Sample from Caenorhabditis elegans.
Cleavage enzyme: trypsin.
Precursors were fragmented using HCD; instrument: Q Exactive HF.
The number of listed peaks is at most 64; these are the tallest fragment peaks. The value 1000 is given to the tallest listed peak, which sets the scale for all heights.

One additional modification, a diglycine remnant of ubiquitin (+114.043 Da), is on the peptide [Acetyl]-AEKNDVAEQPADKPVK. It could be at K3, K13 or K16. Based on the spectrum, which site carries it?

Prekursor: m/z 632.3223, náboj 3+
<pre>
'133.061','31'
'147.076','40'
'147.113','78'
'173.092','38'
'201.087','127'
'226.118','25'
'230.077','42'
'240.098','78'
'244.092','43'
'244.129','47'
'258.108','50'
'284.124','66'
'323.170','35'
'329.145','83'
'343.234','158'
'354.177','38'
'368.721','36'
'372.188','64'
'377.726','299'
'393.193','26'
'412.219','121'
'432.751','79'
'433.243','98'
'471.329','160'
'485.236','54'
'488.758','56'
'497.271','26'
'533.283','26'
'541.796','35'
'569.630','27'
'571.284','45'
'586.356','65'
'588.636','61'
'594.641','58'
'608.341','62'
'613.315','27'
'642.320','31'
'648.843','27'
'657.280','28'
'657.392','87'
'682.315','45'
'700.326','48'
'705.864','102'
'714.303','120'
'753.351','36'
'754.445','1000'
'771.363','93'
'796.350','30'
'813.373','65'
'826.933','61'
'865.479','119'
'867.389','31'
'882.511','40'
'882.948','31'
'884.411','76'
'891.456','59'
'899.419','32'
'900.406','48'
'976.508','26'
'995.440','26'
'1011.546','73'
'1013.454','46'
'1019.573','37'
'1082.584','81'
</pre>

K3, not K13, is consistent with y7++ at 377.726, y4 at 471.329 and y7 at 754.445. For y7++ at 377.726, y4 at 471.329 and y7 at 754.445, K3 gives a match and placement on K16 gives none. The peptide is [Acetyl]-AEK[GG]NDVAEQPADKPVK; the site is K3.

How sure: confident
What each peak is: 147.113 y1, 343.234 y3, 471.329 y4, 586.356 y5, 657.392 y6, 754.445 y7, 377.726 y7++, 882.511 y8, 1011.546 y9, 1082.584 y10, 541.796 y10++, 648.843 y12++, 705.864 y13++, 826.933 y14++, 891.456 y15++, 594.641 y15+++, 485.236 b3, 714.303 b5, 813.373 b6, 884.411 b7, 1013.454 b8, 368.721 y7-H2O++, 865.479 y8-NH3, 432.751 y8-H2O++, 433.243 y8-NH3++, 497.271 y9-H2O++, 533.283 y10-NH3++, 882.948 y15-NH3++, 796.350 b6-NH3, 867.389 b7-NH3, 995.440 b8-H2O, 173.092 int AE-CO, 201.087 int AE, 226.118 int QP, 230.077 int ND, 240.098 int EQ-H2O, 244.129 int DK, 258.108 int EQ, 284.124 int PAD, 329.145 int NDV, 354.177 int EK[GG]-H2O, 372.188 int EK[GG], 412.219 int PADK, 571.284 int K[GG]NDV, 608.341 int PADKPV